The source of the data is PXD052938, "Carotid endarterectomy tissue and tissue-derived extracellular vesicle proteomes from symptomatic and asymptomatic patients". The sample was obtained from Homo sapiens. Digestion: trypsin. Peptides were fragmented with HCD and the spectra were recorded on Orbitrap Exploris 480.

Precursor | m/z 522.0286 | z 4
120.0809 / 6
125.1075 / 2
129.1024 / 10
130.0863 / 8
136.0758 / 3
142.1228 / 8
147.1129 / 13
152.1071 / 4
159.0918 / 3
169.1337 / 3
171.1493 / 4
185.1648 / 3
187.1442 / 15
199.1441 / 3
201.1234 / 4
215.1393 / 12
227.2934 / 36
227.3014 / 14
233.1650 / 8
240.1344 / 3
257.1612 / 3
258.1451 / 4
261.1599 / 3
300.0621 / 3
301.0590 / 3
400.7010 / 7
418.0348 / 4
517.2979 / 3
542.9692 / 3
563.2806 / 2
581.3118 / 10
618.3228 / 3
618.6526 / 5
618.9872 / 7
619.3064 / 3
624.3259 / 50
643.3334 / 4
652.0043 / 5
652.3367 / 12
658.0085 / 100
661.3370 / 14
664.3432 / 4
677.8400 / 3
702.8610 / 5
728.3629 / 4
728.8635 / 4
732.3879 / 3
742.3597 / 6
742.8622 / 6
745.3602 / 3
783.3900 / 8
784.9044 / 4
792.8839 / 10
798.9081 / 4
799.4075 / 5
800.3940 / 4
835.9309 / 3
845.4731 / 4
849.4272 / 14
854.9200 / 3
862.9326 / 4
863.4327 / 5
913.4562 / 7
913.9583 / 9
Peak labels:
| m/z | ion |
|---|---|
| 129.10 | y1-H2O |
| 130.09 | y1-NH3 |
| 147.11 | y1 |
| 187.14 | a2 |
| 215.14 | b2 |
| 257.16 | y2-H2O |
| 258.15 | y2-NH3 |
| 517.30 | y4 |
| 542.97 | y13³⁺ |
| 581.31 | y14³⁺ |
| 624.33 | y15³⁺ |
| 658.01 | y16³⁺ |
| 784.90 | b13²⁺ |
| 849.43 | b14²⁺ |
First choice: LTEDREQIRQGLEELQK
Conf.: 90%
Modifications: none; Chemical formula: C87H149N27O32; Monoisotopic mass: 2084.0862 Da; Bonds covered: 7 of 16; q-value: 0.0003; Protein match: Anthrax toxin receptor 1 (ANTXR1, Q9H6X2); Position in protein: 95-111; Measured neutral mass: 2084.085 Da; Order taken from the database: R5-E13, L15-Q16